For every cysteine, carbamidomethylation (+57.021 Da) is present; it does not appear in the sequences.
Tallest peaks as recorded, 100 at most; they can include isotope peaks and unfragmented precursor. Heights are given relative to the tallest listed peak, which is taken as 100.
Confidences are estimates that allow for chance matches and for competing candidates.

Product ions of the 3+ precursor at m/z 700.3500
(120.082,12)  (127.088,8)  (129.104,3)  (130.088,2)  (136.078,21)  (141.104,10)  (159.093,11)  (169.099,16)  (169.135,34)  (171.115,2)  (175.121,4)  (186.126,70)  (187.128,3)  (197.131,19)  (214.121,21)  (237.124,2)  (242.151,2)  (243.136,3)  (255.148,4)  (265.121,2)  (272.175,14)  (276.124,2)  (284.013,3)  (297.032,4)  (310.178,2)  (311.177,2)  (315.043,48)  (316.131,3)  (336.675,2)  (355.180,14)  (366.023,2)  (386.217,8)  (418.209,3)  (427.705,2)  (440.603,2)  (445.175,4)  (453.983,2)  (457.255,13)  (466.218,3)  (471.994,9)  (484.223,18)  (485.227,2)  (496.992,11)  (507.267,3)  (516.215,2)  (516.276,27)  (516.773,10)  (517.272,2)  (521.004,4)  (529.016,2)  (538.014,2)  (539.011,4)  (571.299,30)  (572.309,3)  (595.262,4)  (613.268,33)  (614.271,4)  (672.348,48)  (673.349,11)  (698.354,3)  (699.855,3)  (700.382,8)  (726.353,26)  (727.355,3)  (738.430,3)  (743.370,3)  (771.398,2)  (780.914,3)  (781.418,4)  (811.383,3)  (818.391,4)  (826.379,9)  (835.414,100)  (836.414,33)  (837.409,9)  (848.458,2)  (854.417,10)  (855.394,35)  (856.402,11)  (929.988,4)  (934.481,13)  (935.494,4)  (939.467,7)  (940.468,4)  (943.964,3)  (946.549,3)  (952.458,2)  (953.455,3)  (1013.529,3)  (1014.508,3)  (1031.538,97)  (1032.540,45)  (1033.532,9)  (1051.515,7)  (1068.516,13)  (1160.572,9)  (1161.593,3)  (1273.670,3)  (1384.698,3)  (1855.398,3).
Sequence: NVPAWEELQ(deam)PVYTNANPR, probability 99%
Elemental formula: C94H139N25O30; Calculated monoisotopic mass: 2098.0120 Da; Mass error: +7.7 ppm; Intensity explained: 74%; Cleavages seen: 13 of 17; Protein: Fc receptor-like protein 5 (FCRL5, Q96RD9); Species: Homo sapiens
Identified fragments:
| m/z | ion |
|---|---|
| 136.078 | immonium Y |
| 141.104 | PA-CO internal |
| 159.093 | immonium W |
| 169.099 | PA internal |
| 169.135 | VP-CO internal |
| 175.121 | y1 |
| 186.126 | a2 |
| 187.128 | a2+i |
| 197.131 | VP internal |
| 214.121 | b2 |
| 237.124 | YT-CO internal |
| 243.136 | EL internal |
| 255.148 | y2-NH3 |
| 265.121 | YT internal |
| 272.175 | y2 |
| 311.177 | b3 |
| 316.131 | WE internal |
| 336.675 | y6^2 |
| 355.180 | PAW internal |
| 386.217 | y3 |
| 418.209 | y7^2 |
| 445.175 | WEE internal |
| 457.255 | y4 |
| 484.223 | PAWE internal |
| 485.227 | PAWE internal+i |
| 507.267 | y9-H2O^2 |
| 516.215 | AWEE internal |
| 516.276 | y9^2 |
| 571.299 | y5 |
| 613.268 | PAWEE internal |
| 614.271 | PAWEE internal+i |
| 672.348 | y6 |
| 673.349 | y6+i |
| 726.353 | PAWEEL internal |
| 727.355 | PAWEEL internal+i |
| 818.391 | y7-NH3 |
| 826.379 | b7 |
| 835.414 | y7 |
| 836.414 | y7+i |
| 934.481 | y8 |
| 939.467 | b8 |
| 940.468 | b8+i |
| 1013.529 | y9-H2O |
| 1014.508 | y9-NH3 |
| 1031.538 | y9 |
| 1032.540 | y9+i |
| 1068.516 | b9 |
| 1160.572 | y10 |
| 1273.670 | y11 |
| 1384.698 | y12-H2O |

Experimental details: Sample source (organism): Homo sapiens. For these spectra the fragmentation method was HCD.